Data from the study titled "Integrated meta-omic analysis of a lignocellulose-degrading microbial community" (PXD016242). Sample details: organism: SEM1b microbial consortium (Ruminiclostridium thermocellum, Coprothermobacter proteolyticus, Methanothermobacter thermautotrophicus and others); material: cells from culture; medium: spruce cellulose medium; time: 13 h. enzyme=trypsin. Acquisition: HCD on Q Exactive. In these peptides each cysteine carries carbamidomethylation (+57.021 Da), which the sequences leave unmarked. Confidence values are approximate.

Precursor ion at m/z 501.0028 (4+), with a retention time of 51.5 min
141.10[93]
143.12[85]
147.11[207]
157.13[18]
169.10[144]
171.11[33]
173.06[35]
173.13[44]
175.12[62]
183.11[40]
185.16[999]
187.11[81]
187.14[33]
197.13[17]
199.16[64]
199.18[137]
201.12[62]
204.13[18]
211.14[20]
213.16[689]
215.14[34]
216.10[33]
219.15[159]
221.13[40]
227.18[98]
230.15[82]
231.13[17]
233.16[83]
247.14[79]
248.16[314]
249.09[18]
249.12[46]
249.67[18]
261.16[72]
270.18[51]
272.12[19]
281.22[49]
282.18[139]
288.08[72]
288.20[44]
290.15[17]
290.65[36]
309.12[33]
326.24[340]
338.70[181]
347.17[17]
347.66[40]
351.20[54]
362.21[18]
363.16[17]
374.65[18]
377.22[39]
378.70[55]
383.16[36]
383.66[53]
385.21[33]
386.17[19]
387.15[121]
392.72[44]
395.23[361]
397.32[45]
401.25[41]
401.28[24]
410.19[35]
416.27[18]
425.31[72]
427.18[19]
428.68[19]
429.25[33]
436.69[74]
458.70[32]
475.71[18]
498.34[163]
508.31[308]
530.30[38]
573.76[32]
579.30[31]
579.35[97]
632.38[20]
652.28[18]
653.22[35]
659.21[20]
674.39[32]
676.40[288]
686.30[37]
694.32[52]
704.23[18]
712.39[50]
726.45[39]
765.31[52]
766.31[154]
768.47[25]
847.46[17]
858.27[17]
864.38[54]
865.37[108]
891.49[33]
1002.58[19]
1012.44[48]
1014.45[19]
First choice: VLLVGDDVFVTNPAIFTK with an iron(III) ion in place of three protons (+52.911 Da); the site is not settled
How sure: fairly high
Taxon: Coprothermobacter proteolyticus
Observed mass: 1999.982 Da
Fragment assignments: 147.11 y1 | 248.16 y2 | 395.23 y3 | 508.31 y4 | 579.35 y5 | 676.40 y6 | 338.70 y6++ | 891.49 y8 | 213.16 b2 | 326.24 b3 | 425.31 b4 | 230.15 y2-H2O | 231.13 y2-NH3 | 377.22 y3-H2O | 185.16 a2 | 397.32 a4 | 141.10 int PA-CO | 169.10 int PA | 173.13 int VT-CO | 183.11 int VT-H2O | 199.18 int LL-CO | 201.12 int VT | 216.10 int TN | 219.15 int VF-CO | 221.13 int FT-CO | 227.18 int LL | 233.16 int IF-CO | 247.14 int VF | 249.12 int FT | 261.16 int IF | 270.18 int LVG | 282.18 int PAI | 362.21 int IFT | 429.25 int PAIF | 530.30 int PAIFT